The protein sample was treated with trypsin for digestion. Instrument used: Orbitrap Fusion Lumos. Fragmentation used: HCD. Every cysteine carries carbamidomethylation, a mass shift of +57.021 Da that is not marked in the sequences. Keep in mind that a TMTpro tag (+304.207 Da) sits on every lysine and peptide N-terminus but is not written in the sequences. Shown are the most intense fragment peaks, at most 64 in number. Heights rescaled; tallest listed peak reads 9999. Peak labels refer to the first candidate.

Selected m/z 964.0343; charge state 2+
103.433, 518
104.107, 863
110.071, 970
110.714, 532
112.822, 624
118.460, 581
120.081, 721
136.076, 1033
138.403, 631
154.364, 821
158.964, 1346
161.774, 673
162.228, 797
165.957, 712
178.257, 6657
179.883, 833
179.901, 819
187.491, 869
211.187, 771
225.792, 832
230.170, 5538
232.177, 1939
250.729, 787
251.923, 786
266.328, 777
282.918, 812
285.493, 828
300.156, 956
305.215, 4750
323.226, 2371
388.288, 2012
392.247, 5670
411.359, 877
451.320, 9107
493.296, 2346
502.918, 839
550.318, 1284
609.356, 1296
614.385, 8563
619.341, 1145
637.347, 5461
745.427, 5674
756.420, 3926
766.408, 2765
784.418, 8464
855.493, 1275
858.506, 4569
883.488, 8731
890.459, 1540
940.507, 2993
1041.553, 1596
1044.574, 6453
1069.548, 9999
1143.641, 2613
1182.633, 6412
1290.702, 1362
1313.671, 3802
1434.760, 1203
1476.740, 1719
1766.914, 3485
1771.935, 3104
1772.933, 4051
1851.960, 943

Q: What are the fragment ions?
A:
| m/z | ion |
|---|---|
| 451.32 | y(1) |
| 614.39 | y(2) |
| 745.43 | y(3) |
| 858.51 | y(4) |
| 1044.57 | y(6) |
| 1143.64 | y(7) |
| 1290.70 | y(8) |
| 1434.76 | y(10) |
| 392.25 | b(1) |
| 493.30 | b(2) |
| 550.32 | b(3) |
| 637.35 | b(4) |
| 784.42 | b(5) |
| 883.49 | b(6) |
| 940.51 | b(7) |
| 1069.55 | b(8) |
| 1182.63 | b(9) |
| 1313.67 | b(10) |
| 1476.74 | b(11) |
| 619.34 | b(4)-H2O |
| 766.41 | b(5)-H2O |
| 609.36 | a(4) |
| 756.42 | a(5) |
| 855.49 | a(6) |
| 1041.55 | a(8) |
| 300.16 | GEL internal |
| 120.08 | immonium F |
| 136.08 | immonium Y |
| 305.22 | intact tag |

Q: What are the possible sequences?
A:
1. STGSFVGELMYK 99%